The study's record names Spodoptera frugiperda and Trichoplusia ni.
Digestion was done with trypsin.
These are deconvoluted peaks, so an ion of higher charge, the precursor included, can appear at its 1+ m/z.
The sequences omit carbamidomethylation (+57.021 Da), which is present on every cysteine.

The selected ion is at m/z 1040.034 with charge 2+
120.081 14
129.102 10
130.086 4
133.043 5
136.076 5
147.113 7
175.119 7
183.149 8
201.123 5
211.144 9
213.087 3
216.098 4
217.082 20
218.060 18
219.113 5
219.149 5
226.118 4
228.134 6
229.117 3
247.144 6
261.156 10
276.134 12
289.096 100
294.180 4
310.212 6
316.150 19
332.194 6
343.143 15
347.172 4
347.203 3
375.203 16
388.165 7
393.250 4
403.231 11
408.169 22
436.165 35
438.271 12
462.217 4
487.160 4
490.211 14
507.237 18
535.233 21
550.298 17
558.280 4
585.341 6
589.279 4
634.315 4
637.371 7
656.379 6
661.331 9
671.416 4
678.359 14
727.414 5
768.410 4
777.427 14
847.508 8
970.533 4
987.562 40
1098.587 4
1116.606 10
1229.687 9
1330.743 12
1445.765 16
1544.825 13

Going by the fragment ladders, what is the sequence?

For the precursor at m/z 1040.034 in charge state 2+, the neutral mass is 2078.053 Da.

y series (read from the C-terminus; start 19.018, water plus a proton):
y1 147.113: +128.095 = K
y2 261.156: +114.043 = N
y3 332.194: +71.038 = A
y4 403.231: +71.037 = A
y5 550.298: +147.067 = F
y6 678.359: +128.061 = Q
y7 777.427: +99.068 = V
y9 987.562: +210.135 = a gap that fits L/I + P (order open)
y10 1116.606: +129.044 = E
y11 1229.687: +113.081 = L/I
y13 1445.765: +216.078 = a gap that fits D + T, or E + S (order open)
y14 1544.825: +99.060 = V
Remainder from the last y ion to MH+: 534.24 = a gap, left open

From a start of one proton (1.007), the b ions read from the N-terminal end:
b2 218.060: +217.053 = a gap that fits C(+57.02) + G (order open)
b3 289.096: +71.036 = A
b4 436.165: +147.069 = F
b5 535.233: +99.068 = V

That gives (217.053 Da)AFVV(216.078 Da)LE(210.135 Da)VQFAANK; these steps do not settle the rest. L = Leu or Ile.

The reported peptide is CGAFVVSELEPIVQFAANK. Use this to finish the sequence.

217.053 Da is C[Carbamidomethyl]G, whose residues add up to 217.052.
216.078 Da is SE, whose residues add up to 216.075.
210.135 Da is PI, whose residues add up to 210.137.
The whole peptide comes to 2078.051 Da, against 2078.053 measured.

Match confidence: 0.99
Annotated peaks:
ion	m/z
immonium F	120.08
y1-H2O	129.10
y1-NH3	130.09
a1	133.04
y1	147.11
int. PI-CO	183.15
int. PI	211.14
int. SE	217.08
b2	218.06
int. AF	219.11
int. FV-CO	219.15
int. VQ	228.13
int. FV	247.14
y2	261.16
int. QF	276.13
b3	289.10
int. PIV	310.21
int. VSE	316.15
y3	332.19
int. QFA	347.17
int. VQF	375.20
y4	403.23
a4	408.17
b4	436.17
int. PIVQ	438.27
a5	507.24
b5	535.23
y5	550.30
int. PIVQF	585.34
int. PIVQFA	656.38
y6-NH3	661.33
y6	678.36
y7	777.43
y9-NH3	970.53
y9	987.56
y10-H2O	1098.59
y10	1116.61
y11	1229.69
y13	1445.77
y14	1544.83